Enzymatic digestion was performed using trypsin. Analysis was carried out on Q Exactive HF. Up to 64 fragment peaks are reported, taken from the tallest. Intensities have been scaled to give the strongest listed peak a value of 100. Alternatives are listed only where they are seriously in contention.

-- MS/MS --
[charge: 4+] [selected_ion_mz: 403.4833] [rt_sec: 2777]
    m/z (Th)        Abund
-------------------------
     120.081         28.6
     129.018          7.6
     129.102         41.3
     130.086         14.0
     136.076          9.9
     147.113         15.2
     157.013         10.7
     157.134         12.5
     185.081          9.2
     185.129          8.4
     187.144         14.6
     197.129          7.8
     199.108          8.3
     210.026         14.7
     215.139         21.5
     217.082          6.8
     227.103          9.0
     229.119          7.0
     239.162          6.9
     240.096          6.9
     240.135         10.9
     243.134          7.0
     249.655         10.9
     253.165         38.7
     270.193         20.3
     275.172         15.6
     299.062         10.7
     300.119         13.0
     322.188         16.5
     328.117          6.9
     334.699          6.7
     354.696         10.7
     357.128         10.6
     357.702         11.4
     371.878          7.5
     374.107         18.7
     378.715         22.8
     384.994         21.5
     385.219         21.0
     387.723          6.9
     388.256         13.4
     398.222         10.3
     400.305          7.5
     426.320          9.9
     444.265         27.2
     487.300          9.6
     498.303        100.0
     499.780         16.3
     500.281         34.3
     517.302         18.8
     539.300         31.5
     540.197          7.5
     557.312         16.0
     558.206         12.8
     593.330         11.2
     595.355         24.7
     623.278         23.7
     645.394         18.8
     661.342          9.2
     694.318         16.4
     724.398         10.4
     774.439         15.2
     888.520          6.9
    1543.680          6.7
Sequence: LRIDPELEKEIGAK (prob. 99%)
Calculated monoisotopic mass: 1609.9039 Da; Bond coverage: 10 of 13; Observed mass: 1609.904 Da; Order not shown by the fragments: L1-R2, I3-D4, G12-A13
Annotated peaks: 147.113 (y1) | 275.172 (y3) | 388.256 (y4) | 517.302 (y5) | 645.394 (y6) | 774.439 (y7) | 387.723 (y7^2) | 444.265 (y8^2) | 557.312 (y10^2) | 371.878 (y10^3) | 270.193 (b2) | 498.303 (b4) | 249.655 (b4^2) | 595.355 (b5) | 724.398 (b6) | 129.102 (y1-H2O) | 130.086 (y1-NH3) | 378.715 (y7-H2O^2) | 499.780 (y9-H2O^2) | 253.165 (b2-NH3) | 539.300 (b9-NH3^2) | 199.108 (internal PE-CO) | 215.139 (internal EL-CO) | 227.103 (internal PE) | 229.119 (internal ID) | 243.134 (internal EL) | 385.219 (internal RID)